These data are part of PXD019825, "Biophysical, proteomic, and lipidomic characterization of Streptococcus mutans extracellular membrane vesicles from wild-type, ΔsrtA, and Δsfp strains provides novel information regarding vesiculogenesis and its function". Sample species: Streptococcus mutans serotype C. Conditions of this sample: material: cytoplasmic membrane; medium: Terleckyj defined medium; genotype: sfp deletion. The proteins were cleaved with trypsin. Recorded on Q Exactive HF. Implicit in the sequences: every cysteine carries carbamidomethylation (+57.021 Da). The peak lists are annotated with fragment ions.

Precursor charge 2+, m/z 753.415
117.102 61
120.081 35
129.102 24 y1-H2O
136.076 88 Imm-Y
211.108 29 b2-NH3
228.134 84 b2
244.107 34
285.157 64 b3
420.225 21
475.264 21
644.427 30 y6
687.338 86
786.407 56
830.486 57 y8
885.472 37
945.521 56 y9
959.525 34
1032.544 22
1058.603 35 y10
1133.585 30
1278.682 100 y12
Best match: VQGYIDADGLTLLK, 0.90
Chemical formula: C68H112N16O22 | Monoisotopic mass: 1504.8137 Da | Explained intensity: 57% | Cleavages seen: 6 of 13 | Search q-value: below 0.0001 | Species: Streptococcus mutans